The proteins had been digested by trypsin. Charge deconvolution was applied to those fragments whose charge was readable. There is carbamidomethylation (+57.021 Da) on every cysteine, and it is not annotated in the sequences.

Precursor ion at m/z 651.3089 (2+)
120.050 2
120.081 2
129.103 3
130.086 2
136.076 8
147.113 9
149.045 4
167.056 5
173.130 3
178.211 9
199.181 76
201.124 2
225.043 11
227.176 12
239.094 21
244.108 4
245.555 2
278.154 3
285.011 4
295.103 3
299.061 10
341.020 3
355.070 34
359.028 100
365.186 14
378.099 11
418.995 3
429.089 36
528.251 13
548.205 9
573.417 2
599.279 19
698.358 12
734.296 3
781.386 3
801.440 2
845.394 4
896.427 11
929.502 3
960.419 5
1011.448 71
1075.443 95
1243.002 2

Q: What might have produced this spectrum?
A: LIDDM(+15.99)VAYSMK
Certainty: confident, 99%

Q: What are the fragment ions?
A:
  1075.443 y9
  199.181 a2
  1011.448 y9-CH4SO
  365.186 y3
  528.251 y4
  227.176 b2
  698.358 y6
  378.099 internal DDM(+15.99)
  147.113 y1
  136.076 imm Y
  960.419 y8
  845.394 y7
  278.154 y2
  129.103 y1-H2O
  130.086 y1-NH3

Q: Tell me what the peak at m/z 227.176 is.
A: Identity of m/z 227.176: b2 - the first 2 residues (LI), charge 1+.